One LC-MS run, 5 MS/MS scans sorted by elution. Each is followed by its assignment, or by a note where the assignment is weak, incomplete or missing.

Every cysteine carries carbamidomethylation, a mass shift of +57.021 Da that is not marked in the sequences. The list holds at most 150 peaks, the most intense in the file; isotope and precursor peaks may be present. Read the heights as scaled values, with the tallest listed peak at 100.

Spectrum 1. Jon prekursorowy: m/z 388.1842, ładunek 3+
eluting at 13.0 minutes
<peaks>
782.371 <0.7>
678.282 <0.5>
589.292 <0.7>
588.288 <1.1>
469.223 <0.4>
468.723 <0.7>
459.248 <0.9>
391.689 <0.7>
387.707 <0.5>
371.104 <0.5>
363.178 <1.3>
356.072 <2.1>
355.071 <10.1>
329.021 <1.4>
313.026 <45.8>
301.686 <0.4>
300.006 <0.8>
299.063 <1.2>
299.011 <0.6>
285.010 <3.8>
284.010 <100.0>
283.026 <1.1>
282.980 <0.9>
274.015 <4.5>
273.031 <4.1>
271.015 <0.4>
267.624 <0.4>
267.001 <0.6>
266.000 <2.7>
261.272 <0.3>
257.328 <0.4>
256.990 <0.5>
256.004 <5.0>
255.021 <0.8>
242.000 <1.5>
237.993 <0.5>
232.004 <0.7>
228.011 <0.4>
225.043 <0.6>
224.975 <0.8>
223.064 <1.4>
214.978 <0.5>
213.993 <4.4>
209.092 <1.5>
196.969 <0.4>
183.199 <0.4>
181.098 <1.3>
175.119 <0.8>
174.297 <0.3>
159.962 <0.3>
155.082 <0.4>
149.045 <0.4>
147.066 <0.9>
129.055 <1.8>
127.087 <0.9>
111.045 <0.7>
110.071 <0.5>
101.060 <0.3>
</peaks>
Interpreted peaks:
- Imm-H, 110.071
- y1, 175.119
- b2-18, 209.092
- y5(2+), 363.178
- y6(2+), 391.689
- y3, 459.248
- y8(2+), 468.723
- y8(2+) isotope, 469.223
- y4, 588.288
- y4 isotope, 589.292
- y6, 782.371
Suggested sequence: EPGPGHEHFR
Assignment confidence: 0.60
Observed mass: 1161.531 Da

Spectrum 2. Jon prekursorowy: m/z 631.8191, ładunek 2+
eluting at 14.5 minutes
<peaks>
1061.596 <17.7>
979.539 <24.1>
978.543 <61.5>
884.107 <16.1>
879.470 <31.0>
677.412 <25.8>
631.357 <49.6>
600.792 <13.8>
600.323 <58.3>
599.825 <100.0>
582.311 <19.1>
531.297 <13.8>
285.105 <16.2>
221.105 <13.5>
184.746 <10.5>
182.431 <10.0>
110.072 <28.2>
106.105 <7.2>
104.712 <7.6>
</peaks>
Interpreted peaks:
- Imm-H, 110.072
- b2-64, 221.105
- b2, 285.105
- y5, 677.412
- y7, 879.470
- y8, 978.543
- y8 isotope, 979.539
Suggested sequence: HM[Oxidation]VSDKFQVR
Assignment confidence: 0.90
Monoisotopic mass: 1261.6237 Da
Cleavages seen: 3 of 9
Observed mass: 1261.624 Da
Residues the ladder does not order: H1-M2, S4-D5, K6-R10

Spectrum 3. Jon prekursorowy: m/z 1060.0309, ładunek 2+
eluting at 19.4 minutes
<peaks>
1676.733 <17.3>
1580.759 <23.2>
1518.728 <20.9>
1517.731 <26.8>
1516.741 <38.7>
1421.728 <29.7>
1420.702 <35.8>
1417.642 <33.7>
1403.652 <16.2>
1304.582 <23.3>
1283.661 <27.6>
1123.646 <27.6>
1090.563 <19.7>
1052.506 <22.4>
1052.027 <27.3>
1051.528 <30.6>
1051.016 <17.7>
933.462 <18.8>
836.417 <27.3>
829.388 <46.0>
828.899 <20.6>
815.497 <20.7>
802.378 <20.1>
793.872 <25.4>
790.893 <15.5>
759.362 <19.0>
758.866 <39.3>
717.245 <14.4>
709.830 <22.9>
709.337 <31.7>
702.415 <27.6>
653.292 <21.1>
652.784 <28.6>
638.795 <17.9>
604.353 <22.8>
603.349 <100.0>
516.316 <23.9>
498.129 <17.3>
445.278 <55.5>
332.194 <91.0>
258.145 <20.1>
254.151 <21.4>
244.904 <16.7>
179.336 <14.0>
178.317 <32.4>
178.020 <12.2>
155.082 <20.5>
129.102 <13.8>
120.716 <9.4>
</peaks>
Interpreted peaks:
- y1-18, 129.102
- b2, 155.082
- b3, 254.151
- y2-17, 258.145
- y3, 332.194
- y4, 445.278
- y5, 516.316
- y6, 603.349
- y6 isotope, 604.353
- b12(2+), 652.784
- y7, 702.415
- b13(2+), 709.337
- b14(2+), 758.866
- b14(2+) isotope, 759.362
- y14(2+), 790.893
- b15-17(2+), 793.872
- b15(2+), 802.378
- y8, 815.497
- b16-18(2+), 828.899
- b16-17(2+), 829.388
- b8, 836.417
- y17(2+), 933.462
- parent-18(2+), 1051.016
- parent-17(2+), 1051.528
- parent-17(2+) isotope, 1052.027
- y11, 1123.646
- y12, 1283.661
- b12, 1304.582
- b13, 1417.642
- y13, 1420.702
- b14, 1516.741
- y14, 1580.759
Suggested sequence: GPVTALCHCNGHLVSAIGQK
Assignment confidence: 0.99
Monoisotopic mass: 2118.0463 Da
Cleavages seen: 12 of 19
Observed mass: 2118.047 Da
Residues the ladder does not order: G1-P2, T4-L6, N10-H12, G18-K20

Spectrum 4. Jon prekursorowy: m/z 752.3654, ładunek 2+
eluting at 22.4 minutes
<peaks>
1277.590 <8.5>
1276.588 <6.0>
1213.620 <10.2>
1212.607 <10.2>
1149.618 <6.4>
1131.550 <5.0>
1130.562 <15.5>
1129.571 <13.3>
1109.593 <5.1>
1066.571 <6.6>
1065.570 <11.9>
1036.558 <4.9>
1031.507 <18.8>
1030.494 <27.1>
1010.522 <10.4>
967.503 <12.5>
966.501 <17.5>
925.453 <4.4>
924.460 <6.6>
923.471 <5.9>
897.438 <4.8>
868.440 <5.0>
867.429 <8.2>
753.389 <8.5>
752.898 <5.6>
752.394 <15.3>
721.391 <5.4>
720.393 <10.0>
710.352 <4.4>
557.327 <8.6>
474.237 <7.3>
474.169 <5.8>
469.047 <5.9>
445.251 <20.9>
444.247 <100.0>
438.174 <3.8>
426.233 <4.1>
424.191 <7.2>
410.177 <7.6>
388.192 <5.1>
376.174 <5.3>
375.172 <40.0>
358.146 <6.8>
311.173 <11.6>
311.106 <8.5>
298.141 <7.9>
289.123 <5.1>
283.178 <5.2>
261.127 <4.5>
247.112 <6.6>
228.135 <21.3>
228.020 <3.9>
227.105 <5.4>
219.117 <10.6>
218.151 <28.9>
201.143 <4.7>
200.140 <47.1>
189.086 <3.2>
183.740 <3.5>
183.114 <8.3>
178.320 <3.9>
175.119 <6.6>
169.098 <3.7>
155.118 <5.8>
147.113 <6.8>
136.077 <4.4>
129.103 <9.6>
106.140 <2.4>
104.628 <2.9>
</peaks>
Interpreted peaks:
- y1-18, 129.103
- Imm-Y, 136.077
- y1, 147.113
- a2, 200.140
- a2 isotope, 201.143
- y2, 218.151
- M[Oxidation]V-28 internal, 219.117
- PE internal, 227.105
- b2, 228.135
- M[Oxidation]V internal, 247.112
- LM[Oxidation] internal, 261.127
- PEA internal, 298.141
- YM[Oxidation] internal, 311.106
- b3-64, 311.173
- b3-17, 358.146
- b3, 375.172
- b3 isotope, 376.174
- M[Oxidation]VY internal, 410.177
- M[Oxidation]YL internal, 424.191
- y4-18, 426.233
- y4, 444.247
- y4 isotope, 445.251
- YM[Oxidation]Y internal, 474.169
- b4, 474.237
- y5, 557.327
- y6, 720.393
- y6 isotope, 721.391
- y7, 867.429
- y7 isotope, 868.440
- y8-64, 966.501
- y8-64 isotope, 967.503
- y8, 1030.494
- y9-64, 1065.570
- y9-64 isotope, 1066.571
- y9, 1129.571
- y10-64, 1212.607
- y10-64 isotope, 1213.620
- y10, 1276.588
- y10 isotope, 1277.590
Suggested sequence: NLM[Oxidation]VYM[Oxidation]YLPEAK
Assignment confidence: 0.99
Monoisotopic mass: 1502.7149 Da
Cleavages seen: 9 of 11
Observed mass: 1502.716 Da
Residues the ladder does not order: N1-L2, P9-E10

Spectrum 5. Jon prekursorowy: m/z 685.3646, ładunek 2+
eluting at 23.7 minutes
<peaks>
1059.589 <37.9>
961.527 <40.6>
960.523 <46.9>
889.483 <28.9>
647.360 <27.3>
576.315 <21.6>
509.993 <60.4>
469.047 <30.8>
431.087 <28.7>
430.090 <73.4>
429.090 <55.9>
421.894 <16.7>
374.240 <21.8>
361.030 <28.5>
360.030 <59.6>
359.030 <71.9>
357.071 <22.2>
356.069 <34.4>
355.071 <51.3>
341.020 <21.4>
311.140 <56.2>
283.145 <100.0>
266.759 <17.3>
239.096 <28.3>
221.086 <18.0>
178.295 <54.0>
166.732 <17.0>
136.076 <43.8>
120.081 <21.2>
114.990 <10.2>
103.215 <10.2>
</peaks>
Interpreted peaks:
- Imm-F, 120.081
- Imm-Y, 136.076
- a2, 283.145
- b2, 311.140
- y3, 374.240
- y5, 576.315
- y6, 647.360
- y8, 889.483
- y9, 960.523
- y9 isotope, 961.527
- y10, 1059.589
Suggested sequence: YFVAELAAMNIK
Assignment confidence: 0.99
Monoisotopic mass: 1368.7112 Da
Cleavages seen: 6 of 11
Observed mass: 1368.715 Da
Residues the ladder does not order: Y1-F2, E5-L6, A8-M9, N10-K12

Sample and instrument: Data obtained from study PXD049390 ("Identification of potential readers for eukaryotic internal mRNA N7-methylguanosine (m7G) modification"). Sampled organism(s): Homo sapiens. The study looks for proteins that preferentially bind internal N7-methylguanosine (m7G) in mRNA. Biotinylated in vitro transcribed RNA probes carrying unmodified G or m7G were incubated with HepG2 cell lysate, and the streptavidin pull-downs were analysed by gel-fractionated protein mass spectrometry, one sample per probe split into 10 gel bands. Streptavidin bead pull-downs eluted in LDS buffer, short SDS-PAGE cut into 10 bands, in-gel trypsin digestion; nanoLC-MS/MS (NanoAcquity, Luna C18) on Orbitrap Fusion Lumos, data-dependent acquisition. Sample details: strain: HepG2; material: cell lysate; extract: biotinylated RNA probe streptavidin pull-down; fraction: gel band 02. Enzymatic digestion was performed using trypsin. MS/MS acquired on Orbitrap Fusion Lumos.